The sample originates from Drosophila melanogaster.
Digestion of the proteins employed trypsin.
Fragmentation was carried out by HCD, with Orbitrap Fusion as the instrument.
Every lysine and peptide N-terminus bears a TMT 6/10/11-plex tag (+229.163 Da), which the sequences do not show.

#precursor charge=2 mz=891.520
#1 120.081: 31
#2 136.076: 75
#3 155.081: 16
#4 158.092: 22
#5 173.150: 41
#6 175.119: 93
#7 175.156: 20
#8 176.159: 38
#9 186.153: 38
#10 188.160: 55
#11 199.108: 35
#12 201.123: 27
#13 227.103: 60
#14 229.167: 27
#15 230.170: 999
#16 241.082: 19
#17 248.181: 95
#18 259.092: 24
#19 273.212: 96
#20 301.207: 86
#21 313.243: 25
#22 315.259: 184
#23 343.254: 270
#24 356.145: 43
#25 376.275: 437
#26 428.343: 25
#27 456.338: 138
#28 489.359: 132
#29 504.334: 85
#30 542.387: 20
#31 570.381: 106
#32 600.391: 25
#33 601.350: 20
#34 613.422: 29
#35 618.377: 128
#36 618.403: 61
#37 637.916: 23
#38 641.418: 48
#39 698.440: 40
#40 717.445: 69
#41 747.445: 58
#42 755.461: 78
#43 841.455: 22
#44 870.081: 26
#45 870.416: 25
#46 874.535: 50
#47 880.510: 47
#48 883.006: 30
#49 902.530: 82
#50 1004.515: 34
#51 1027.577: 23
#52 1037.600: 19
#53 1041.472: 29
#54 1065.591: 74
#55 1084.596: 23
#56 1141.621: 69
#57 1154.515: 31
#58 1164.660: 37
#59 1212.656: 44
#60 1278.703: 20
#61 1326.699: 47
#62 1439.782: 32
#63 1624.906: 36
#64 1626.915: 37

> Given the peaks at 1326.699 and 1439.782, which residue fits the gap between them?
The gap equals 113.083 and corresponds to leucine or isoleucine (L/I), which has a residue mass of 113.084.

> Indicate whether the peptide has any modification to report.
Negative.

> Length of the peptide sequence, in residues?
Length: 12 residues.

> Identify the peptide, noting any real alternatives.
IINAGGFYVNQK - 0.99

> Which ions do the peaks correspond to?
imm. F 120.081 | imm. Y 136.076 | intact tag 230.170 | a1+ 315.259 | b1+ 343.254 | y1+ 376.275 | a2+ 428.343 | b2+ 456.338 | y2+ 504.334 | a3+ 542.387 | b3+ 570.381 | y3-NH3+ 601.350 | a4+ 613.422 | y3+ 618.377 | b4+ 641.418 | b5+ 698.440 | y4+ 717.445 | b6+ 755.461 | a7+ 874.535 | y5+ 880.510 | prec-NH3++ 883.006 | b7+ 902.530 | y6+ 1027.577 | a8+ 1037.600 | b8+ 1065.591 | y7+ 1084.596 | y8+ 1141.621 | b9+ 1164.660 | y9+ 1212.656 | b10+ 1278.703 | y10+ 1326.699 | y11+ 1439.782

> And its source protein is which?
Tyrosine--tRNA ligase, mitochondrial (TyrRS-m, Q9W107), residues 417 to 428.

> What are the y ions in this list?
y1, y2, y3, y4, y5, y6, y7, y8, y9, y10 and y11.